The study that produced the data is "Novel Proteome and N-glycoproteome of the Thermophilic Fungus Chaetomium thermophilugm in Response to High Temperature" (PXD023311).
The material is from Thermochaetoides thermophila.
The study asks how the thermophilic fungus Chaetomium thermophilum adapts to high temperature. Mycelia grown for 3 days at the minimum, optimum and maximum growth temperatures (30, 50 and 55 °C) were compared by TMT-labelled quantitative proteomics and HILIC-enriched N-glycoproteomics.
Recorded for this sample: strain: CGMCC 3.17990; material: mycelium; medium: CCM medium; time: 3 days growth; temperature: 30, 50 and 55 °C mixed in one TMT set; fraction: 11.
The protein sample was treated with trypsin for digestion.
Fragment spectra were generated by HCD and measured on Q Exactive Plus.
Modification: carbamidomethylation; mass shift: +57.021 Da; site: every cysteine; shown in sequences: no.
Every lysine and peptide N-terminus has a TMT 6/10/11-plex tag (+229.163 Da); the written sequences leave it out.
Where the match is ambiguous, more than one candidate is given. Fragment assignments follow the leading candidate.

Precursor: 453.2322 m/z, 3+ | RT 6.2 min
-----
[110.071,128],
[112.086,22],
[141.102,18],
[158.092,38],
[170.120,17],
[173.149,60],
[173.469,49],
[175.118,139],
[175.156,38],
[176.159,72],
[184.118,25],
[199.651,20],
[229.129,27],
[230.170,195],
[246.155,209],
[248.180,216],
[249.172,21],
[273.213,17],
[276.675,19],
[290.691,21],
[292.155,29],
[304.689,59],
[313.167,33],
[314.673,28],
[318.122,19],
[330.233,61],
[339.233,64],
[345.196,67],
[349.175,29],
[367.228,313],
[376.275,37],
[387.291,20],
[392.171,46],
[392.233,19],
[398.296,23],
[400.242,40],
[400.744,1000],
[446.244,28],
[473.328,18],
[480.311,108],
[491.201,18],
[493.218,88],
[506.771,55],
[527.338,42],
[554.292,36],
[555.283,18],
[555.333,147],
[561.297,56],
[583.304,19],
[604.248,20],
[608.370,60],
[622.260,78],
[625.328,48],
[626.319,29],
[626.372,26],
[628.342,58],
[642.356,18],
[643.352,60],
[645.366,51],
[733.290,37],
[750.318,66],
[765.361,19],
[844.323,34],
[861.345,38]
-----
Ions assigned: 175.118 y1 +R; 392.171 y3 +GC; 493.218 y4 +T; 622.260 y5 +E; 750.318 y6 +Q; 367.228 b1 +H; 184.118 b1^2; 480.311 b2 +I; 608.370 b3 +Q; 304.689 b3^2; 158.092 y1-NH3; 318.122 y2-NH3; 604.248 y5-H2O; 733.290 y6-NH3; 861.345 y7-NH3; 339.233 a1; 110.071 immonium H; 112.086 immonium R-NH3; 230.170 whole tag
Proposed peptide: HIQQETGCR
ID confidence: 0.99
Calculated monoisotopic mass: 1356.6771 Da | Precursor mass error: -1.7 ppm | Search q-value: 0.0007 | Species: Chaetomium thermophilum | Observed mass: 1356.675 Da